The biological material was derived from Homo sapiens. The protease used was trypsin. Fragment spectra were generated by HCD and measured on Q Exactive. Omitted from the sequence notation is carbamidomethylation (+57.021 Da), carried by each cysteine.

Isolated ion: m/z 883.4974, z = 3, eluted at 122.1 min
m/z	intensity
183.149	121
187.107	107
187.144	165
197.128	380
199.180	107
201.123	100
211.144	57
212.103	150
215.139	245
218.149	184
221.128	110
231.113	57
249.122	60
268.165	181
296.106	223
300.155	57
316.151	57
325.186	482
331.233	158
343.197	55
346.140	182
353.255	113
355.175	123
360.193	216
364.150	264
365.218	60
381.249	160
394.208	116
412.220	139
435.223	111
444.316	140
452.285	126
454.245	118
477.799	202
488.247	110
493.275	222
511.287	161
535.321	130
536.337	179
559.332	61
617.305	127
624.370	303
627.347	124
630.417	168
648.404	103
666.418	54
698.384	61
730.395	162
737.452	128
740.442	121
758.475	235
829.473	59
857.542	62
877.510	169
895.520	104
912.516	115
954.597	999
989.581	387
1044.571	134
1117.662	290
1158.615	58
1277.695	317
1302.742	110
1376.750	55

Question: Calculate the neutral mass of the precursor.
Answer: 2647.470 Da = 3 × (m/z − 1.00728).

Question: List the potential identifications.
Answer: {"ITYPLGLATLGATVCYPVQSVIIAK": "very strong"}

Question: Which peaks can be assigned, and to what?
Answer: 183.15 int PL-CO, 187.11 int SV, 187.14 a2, 197.13 b2-H2O, 201.12 y2-NH3, 211.14 int PL, 215.14 b2, 218.15 y2, 268.17 int PLG, 325.19 int PVQ, 331.23 y3, 343.20 int GLAT, 360.19 b3-H2O, 381.25 int PLGL, 412.22 int PVQS, 444.32 y4, 452.29 int PLGLA, 477.80 y9²⁺, 488.25 int YPVQ, 511.29 int PVQSV, 559.33 y10²⁺, 624.37 int PVQSVI, 627.35 b6-H2O, 630.42 y6, 730.40 y13-H2O²⁺, 758.48 y7, 829.47 b8, 857.54 y8, 912.52 b9-H2O, 954.60 y9, 1117.66 y10, 1277.70 y11, 1376.75 y12

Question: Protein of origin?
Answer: MICOS complex subunit MIC27 (APOOL, Q6UXV4), residues 138 to 162.

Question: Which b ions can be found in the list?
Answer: b2 and b8.

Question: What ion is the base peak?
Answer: m/z 954.597 is due to y9, that is, the last 9 residues (PVQSVIIAK), charge 1+.